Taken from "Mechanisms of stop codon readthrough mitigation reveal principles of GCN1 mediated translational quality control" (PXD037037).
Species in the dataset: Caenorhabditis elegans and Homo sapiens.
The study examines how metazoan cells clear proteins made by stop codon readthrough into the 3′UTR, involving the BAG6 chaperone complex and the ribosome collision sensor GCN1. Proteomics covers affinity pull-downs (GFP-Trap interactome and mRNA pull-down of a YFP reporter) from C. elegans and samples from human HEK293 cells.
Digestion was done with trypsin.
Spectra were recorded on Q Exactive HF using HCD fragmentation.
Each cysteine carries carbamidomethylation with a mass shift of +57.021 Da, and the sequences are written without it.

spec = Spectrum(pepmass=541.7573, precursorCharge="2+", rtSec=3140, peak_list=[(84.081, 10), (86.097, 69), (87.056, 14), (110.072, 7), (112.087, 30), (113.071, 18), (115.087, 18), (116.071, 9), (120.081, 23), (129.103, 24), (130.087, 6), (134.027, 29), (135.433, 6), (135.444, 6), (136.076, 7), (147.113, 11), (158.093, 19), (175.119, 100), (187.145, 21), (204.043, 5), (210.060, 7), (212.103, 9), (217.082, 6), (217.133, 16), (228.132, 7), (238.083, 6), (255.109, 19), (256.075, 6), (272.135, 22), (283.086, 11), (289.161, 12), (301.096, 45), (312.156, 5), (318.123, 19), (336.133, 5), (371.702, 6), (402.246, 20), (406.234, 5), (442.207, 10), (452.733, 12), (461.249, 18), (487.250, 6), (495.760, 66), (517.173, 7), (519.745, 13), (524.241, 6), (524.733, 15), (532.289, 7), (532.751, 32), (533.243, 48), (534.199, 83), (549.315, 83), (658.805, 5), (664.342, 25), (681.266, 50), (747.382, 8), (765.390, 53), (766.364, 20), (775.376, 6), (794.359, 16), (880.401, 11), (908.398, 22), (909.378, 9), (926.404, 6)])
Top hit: CR[+0.9840]TDFLNR
Reliability: 75%
Other contenders: -
Identified fragments: L/I immonium at 86.097, N immonium at 87.056, R-NH3 immonium at 112.087, F immonium at 120.081, y1-NH3 at 158.093, y1 at 175.119, int TD at 217.082, int LN at 228.132, y2-NH3 at 272.135, y2 at 289.161, b2-NH3 at 301.096, b2 at 318.123, y3 at 402.246, y7-H2O²⁺ at 452.733, b4-NH3 at 517.173, y4-NH3 at 532.289, p-H2O²⁺ at 532.751, p-NH3²⁺ at 533.243, b4 at 534.199, y4 at 549.315, y5 at 664.342, b5 at 681.266, y6-H2O at 747.382, y6 at 765.390, a7 at 880.401, b7 at 908.398